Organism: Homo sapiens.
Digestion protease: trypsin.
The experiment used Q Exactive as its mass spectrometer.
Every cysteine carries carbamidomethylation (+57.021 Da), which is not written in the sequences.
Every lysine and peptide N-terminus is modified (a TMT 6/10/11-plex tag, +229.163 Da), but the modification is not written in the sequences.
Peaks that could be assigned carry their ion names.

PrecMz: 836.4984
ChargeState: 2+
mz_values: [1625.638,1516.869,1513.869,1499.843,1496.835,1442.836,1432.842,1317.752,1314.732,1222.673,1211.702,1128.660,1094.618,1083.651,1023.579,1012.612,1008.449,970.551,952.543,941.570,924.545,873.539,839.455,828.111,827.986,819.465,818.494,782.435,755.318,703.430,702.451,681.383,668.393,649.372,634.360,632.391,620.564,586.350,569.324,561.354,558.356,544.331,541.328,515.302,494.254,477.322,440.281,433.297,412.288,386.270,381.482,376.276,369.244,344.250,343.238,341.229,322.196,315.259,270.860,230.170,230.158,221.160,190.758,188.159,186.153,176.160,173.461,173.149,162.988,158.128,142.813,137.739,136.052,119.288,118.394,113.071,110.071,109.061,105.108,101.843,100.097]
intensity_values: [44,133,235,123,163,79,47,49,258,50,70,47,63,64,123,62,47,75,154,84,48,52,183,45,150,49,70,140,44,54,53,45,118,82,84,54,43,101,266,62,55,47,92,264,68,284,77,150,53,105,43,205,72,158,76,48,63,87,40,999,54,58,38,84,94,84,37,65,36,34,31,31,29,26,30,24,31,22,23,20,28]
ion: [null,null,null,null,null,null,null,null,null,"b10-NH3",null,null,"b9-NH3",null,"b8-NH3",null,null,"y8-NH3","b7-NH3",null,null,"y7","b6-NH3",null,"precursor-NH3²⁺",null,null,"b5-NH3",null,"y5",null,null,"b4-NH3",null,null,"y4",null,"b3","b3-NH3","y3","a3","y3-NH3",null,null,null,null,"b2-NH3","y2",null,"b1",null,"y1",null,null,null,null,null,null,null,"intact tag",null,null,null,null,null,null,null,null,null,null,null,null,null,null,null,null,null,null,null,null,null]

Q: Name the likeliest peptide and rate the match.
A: RAEVNGLAAQGK - 99%

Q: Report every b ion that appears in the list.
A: b1 and b3.